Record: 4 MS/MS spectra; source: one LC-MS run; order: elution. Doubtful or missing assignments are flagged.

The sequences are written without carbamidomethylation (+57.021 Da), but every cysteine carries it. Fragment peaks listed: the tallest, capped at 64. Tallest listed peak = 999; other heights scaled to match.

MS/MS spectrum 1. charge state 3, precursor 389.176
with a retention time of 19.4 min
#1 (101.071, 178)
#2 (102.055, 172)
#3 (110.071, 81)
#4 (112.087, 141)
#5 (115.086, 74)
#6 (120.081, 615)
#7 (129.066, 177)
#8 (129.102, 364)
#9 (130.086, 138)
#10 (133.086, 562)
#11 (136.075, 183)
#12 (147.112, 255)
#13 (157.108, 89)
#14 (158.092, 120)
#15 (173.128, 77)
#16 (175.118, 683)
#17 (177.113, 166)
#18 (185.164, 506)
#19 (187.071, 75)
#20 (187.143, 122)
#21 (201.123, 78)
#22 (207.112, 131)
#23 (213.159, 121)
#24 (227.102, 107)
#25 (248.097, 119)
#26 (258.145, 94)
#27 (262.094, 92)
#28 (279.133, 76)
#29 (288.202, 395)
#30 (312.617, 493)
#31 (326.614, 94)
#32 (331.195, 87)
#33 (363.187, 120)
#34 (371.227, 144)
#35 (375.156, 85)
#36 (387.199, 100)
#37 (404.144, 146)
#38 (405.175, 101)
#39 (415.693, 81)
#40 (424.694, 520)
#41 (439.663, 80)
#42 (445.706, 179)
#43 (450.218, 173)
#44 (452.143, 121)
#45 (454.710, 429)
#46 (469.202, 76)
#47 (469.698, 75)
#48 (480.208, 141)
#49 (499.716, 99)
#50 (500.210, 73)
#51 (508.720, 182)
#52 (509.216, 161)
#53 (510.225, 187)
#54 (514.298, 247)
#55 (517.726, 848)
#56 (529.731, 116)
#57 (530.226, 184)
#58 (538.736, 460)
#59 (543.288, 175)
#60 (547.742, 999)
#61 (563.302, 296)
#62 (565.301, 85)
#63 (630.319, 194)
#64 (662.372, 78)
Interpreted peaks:
  101.071 a2
  102.055 immonium E
  112.087 immonium R-NH3
  129.066 b2
  157.108 y1-H2O
  158.092 y1-NH3
  175.118 y1
  288.202 y2
  405.175 y6^2
  445.706 y7-H2O^2
  454.710 y7^2
  510.225 y8-H2O^2
  514.298 y4
  538.736 y9-H2O^2
  547.742 y9^2
Best candidate: AGEVQEPELR and a calcium ion in place of two protons (+37.947 Da), position not fixed by the fragments (0.90)
Protein: Zinc-alpha-2-glycoprotein (AZGP1, P25311)

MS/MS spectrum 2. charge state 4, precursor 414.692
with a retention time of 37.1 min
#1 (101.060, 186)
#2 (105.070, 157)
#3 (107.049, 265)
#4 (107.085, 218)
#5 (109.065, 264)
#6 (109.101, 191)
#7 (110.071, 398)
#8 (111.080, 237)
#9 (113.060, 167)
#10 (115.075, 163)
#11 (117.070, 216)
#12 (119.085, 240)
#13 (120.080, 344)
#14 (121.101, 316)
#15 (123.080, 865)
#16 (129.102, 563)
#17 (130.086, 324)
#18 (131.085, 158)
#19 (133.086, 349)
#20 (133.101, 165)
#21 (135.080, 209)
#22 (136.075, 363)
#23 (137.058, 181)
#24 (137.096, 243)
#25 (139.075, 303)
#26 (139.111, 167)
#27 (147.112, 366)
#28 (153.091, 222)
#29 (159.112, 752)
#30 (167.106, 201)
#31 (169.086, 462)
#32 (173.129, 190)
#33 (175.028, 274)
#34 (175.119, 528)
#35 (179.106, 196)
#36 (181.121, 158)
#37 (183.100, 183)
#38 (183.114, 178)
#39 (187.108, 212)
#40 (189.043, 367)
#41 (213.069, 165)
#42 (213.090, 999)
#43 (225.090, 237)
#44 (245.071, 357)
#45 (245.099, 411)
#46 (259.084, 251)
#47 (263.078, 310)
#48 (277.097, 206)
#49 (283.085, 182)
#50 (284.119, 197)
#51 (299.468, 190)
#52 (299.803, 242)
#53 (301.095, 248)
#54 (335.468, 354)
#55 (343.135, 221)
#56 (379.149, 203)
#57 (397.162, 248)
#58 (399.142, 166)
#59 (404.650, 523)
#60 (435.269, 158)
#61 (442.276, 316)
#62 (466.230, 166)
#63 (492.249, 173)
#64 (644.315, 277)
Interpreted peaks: no ion series assigned
Best candidate: unidentified

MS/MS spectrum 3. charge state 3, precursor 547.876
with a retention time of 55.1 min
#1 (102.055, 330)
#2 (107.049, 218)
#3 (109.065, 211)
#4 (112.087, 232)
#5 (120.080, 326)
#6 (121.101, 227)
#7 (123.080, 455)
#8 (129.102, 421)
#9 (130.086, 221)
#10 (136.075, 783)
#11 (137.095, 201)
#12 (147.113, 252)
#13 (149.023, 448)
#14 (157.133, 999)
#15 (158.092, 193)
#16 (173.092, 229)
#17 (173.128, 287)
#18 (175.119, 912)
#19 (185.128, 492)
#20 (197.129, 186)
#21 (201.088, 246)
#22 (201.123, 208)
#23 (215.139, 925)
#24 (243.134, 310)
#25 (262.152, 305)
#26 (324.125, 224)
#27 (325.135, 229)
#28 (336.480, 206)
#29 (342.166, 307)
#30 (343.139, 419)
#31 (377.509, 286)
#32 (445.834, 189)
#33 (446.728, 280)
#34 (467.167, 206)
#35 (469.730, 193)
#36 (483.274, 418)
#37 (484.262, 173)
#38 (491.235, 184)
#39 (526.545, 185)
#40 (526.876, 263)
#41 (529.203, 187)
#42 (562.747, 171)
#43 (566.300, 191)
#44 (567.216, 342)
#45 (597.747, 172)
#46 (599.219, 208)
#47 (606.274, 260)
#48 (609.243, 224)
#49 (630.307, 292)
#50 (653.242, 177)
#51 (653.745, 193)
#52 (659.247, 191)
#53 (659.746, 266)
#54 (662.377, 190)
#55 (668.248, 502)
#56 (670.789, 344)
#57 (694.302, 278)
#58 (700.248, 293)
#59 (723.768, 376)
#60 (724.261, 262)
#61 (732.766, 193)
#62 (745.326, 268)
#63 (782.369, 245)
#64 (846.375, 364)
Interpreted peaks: no ion series assigned
Best candidate: unassigned

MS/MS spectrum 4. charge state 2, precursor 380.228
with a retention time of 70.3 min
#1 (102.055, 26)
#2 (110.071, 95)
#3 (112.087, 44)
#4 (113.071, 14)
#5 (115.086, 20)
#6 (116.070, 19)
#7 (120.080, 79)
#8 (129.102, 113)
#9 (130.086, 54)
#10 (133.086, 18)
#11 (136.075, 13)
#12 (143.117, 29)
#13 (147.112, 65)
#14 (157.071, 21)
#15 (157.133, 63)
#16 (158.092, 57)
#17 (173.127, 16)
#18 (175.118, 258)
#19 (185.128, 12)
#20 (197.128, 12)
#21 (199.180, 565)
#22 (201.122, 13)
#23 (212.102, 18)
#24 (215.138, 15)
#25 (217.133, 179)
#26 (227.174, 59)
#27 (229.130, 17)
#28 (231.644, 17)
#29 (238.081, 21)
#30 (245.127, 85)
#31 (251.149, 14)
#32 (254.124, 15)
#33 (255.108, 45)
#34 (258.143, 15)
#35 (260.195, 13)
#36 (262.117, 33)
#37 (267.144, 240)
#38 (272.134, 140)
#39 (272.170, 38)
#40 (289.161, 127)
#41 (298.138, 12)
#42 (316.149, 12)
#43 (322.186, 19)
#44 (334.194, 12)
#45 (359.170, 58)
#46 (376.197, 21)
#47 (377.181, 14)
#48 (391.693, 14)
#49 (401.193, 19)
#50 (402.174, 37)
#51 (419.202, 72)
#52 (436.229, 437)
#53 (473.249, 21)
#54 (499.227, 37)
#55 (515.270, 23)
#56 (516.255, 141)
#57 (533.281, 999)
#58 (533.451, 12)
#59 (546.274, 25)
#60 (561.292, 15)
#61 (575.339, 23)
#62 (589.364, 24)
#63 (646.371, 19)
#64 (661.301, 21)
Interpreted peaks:
  112.087 immonium R-NH3
  120.080 immonium F
  157.133 a2
  158.092 y1-NH3
  175.118 y1
  185.128 b2
  322.186 y2
  646.371 y6
Best candidate: IAVGPFR (0.25) / other (0.75)

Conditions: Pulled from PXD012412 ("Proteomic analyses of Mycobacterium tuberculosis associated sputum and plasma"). The study's record names Mycobacterium tuberculosis and Homo sapiens. Proteomic survey of sputum and blood plasma from people with active tuberculosis, latent tuberculosis and healthy individuals, aiming to find biomarkers that distinguish infection outcomes. Conditions of this sample: material: blood plasma; extract: FASP tryptic digest. Peptides were generated by digestion with trypsin. The spectra come from Q Exactive, and fragmentation was by HCD.